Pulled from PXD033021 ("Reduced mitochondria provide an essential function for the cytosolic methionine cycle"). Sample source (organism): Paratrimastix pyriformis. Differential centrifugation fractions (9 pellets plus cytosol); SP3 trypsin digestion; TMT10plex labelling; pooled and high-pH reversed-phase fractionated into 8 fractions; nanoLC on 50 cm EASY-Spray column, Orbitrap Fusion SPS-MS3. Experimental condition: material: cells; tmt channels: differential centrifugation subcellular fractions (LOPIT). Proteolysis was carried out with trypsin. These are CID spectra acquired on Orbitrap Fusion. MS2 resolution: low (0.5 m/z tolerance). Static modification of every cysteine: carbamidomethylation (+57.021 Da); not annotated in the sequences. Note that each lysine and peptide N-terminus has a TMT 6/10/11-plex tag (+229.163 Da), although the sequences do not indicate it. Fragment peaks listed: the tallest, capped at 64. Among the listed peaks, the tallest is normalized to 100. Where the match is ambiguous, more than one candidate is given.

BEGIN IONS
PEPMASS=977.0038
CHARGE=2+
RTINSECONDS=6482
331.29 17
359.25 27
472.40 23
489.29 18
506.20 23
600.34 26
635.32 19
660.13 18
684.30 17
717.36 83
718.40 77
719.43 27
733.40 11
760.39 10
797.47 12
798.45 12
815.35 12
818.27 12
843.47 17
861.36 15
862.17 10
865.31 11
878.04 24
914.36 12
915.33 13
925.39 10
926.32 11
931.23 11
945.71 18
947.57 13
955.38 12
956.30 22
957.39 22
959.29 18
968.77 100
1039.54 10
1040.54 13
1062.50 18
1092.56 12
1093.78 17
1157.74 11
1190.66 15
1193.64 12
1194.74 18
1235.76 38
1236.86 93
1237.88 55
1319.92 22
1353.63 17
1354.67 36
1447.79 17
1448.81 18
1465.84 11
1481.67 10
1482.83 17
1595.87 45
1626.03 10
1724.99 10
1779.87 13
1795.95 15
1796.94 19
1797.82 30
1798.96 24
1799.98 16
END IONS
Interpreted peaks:
| m/z | ion |
|---|---|
| 359.25 | y3 or b1 |
| 600.34 | b3 |
| 506.20 | y4 |
| 472.40 | b2 |
| 635.32 | y5 |
| 489.29 | y4-NH3 |
| 1448.81 | b10 isotope |
| 843.47 | b5-H2O |
| 331.29 | a1 |
| 1353.63 | y11 |
| 1447.79 | b10 |
| 861.36 | b5 |
| 1193.64 | y10 |
| 1092.56 | y9 |
| 1481.67 | y12 |
| 862.17 | b5 isotope |
| 760.39 | b4 |
Best candidate: ELQCTLSQEEFLAR
Conf.: 99%
Runners-up: none found
Theoretical neutral mass: 1951.9876 Da
Bond coverage: 6 of 13
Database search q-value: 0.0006
Protein match: Uncharacterized protein (PAPYR_7754, A0ABQ8UJF6)
Position in protein: 367-380
Taxon: Paratrimastix pyriformis
Neutral mass: 1951.993 Da
Stretches of unproven order: E1-L2, L6-E9, F11-R14